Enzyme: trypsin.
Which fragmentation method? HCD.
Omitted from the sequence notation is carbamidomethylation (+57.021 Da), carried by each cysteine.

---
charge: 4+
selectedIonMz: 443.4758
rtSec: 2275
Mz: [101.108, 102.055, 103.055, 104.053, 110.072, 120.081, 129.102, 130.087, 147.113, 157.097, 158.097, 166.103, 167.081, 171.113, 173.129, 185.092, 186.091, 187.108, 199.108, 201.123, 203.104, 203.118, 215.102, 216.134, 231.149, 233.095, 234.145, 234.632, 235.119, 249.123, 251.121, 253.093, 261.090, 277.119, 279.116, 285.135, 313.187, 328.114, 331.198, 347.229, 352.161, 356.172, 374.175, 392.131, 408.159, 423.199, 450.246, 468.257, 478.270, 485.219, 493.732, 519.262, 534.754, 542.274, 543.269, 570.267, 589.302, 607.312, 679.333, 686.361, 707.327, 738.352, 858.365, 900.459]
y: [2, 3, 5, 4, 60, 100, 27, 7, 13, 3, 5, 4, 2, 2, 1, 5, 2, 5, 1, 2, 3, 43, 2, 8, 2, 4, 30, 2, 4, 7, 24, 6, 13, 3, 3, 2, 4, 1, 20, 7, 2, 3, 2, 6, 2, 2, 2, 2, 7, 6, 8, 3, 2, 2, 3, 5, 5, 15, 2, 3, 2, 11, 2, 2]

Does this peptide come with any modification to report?
No reportable modification.

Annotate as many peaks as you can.
y1 +K (147.113) | y2 +S (234.145) | y3 +P (331.198) | y3^2+ (166.103) | y4 +H (468.257) | y4^2+ (234.632) | y6 +AF (686.361) | y8 +DV (900.459) | y9^2+ +H (519.262) | b8^2+ (493.732) | b9^2+ +V (543.269) | y1-18 (129.102) | y1-17 (130.087) | y2-18 (216.134) | y3-18 (313.187) | y3-18^2+ (157.097) | y4-18 (450.246) | b8-17^2+ (485.219) | b9-17^2+ (534.754) | b10-17^2+ (570.267) | a1 (101.108) | internal-PS-18 (167.081) | internal-VA (171.113) | internal-SI-28 (173.129) | internal-PS (185.092) | internal-DV-28 (187.108) | internal-SI (201.123) | internal-DV (215.102) | internal-HP (235.119) | internal-FE-28 (249.123) | internal-HD (253.093) | internal-FE (277.119) | internal-FH (285.135) | internal-HDV (352.161) | internal-AFH (356.172) | internal-HDVA (423.199) | E immonium (102.055) | H immonium (110.072) | F immonium (120.081)

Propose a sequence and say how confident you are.
KFEESIHDVAFHPSK, 0.99

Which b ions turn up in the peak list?
b8 and b9.